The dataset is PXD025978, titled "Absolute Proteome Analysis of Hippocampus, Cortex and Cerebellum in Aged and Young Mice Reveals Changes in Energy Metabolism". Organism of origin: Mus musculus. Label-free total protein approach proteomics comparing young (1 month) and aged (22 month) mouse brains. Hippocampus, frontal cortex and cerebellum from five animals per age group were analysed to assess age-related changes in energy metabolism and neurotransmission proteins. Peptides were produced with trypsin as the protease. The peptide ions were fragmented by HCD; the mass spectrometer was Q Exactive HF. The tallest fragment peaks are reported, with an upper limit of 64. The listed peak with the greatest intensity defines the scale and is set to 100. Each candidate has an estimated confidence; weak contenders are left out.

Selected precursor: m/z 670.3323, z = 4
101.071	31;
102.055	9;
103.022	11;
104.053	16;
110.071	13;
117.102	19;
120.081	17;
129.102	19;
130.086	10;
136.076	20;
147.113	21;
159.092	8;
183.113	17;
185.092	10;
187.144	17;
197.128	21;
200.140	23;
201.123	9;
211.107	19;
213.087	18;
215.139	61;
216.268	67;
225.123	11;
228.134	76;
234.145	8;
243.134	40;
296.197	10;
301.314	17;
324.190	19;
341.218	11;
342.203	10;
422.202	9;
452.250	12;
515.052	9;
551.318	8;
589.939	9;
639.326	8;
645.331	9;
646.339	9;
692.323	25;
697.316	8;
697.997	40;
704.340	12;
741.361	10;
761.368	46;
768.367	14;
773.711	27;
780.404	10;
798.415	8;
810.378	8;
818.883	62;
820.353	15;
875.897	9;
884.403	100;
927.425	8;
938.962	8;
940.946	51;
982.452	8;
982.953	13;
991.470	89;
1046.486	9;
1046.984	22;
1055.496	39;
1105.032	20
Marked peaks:
* 884.40 = y14^2+
* 991.47 = y16^2+
* 228.13 = VQ internal
* 818.88 = y13^2+
* 215.14 = a2
* 940.95 = y15^2+
* 761.37 = y12^2+
* 243.13 = b2
* 1055.50 = y17^2+
* 101.07 = immonium Q
* 200.14 = VQ-CO internal
* 1046.98 = y17-NH3^2+
* 147.11 = y1
* 1105.03 = y18^2+
* 324.19 = b3-H2O
* 129.10 = y1-H2O
* 104.05 = immonium M
* 982.95 = y16-NH3^2+
* 452.25 = b4-H2O
* 225.12 = b2-H2O
* 341.22 = LVQ internal
* 342.20 = b3
* 130.09 = y1-NH3
* 1046.49 = y17-H2O^2+
* 102.06 = a1
* 875.90 = y14-NH3^2+
* 589.94 = y14^3+
* 551.32 = b5-H2O
Likeliest peptide: ELVQVQTLMDNMTLERERESEK (99%)
Chemical formula: C110H188N32O41S2; Mass error: -1.9 ppm; Explained intensity: 61%; Bond coverage: 10 of 21; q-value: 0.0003; Protein: Early endosome antigen 1 (Eea1, Q8BL66); Location: 229-250; Observed mass: 2677.300 Da